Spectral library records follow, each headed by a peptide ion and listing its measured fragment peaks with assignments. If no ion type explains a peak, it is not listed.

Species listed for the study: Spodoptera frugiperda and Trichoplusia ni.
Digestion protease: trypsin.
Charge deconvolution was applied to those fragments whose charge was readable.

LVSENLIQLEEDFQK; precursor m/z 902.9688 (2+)
[
{120.081, 3%} "immonium F"
{129.102, 3%} "y1-H2O"
{130.086, 3%} "y1-NH3"
{147.113, 7%} "y1"
{185.165, 57%} "a2"
{187.108, 6%} "int. VS"
{189.087, 3%} "int. SE-CO"
{199.070, 2%} "int. SE-H2O"
{199.180, 2%} "int. LI-CO"
{200.140, 8%} "int. NL-CO"
{213.160, 29%} "b2"
{217.083, 13%} "int. SE"
{227.177, 3%} "int. LI"
{228.135, 9%} "int. NL"
{242.150, 30%} "int. IQ"
{244.094, 3%} "int. EN"
{258.145, 11%} "y2-NH3"
{275.172, 9%} "y2"
{276.136, 3%} "int. FQ"
{282.181, 7%} "b3-H2O"
{300.192, 8%} "b3"
{331.126, 39%} "int. SEN"
{339.169, 3%} "int. ENL-H2O"
{341.220, 10%} "int. NLI"
{355.236, 8%} "int. LIQ"
{356.108, 7%} "int. EED-H2O"
{357.176, 8%} "int. ENL"
{374.123, 3%} "int. EED"
{411.226, 3%} "b4-H2O"
{422.242, 18%} "y3"
{429.233, 2%} "b4"
{430.194, 3%} "int. VSEN"
{444.209, 33%} "int. SENL"
{526.252, 16%} "b5-NH3"
{537.265, 26%} "y4"
{543.281, 10%} "b5"
{628.370, 2%} "a6"
{638.355, 4%} "b6-H2O"
{639.338, 9%} "b6-NH3"
{648.303, 2%} "y5-H2O"
{656.360, 15%} "b6"
{666.310, 36%} "y5"
{795.353, 49%} "y6"
{897.509, 3%} "b8"
{908.436, 66%} "y7"
{1018.480, 21%} "y8-H2O"
{1019.471, 62%} "y8-NH3"
{1036.496, 76%} "y8"
{1149.581, 100%} "y9"
{1262.665, 29%} "y10"
{1359.681, 4%} "y11-NH3"
{1376.712, 28%} "y11"
{1505.753, 8%} "y12"
{1575.755, 7%} "y13-NH3"
{1592.775, 33%} "y13"
]
Chance of being right: 99%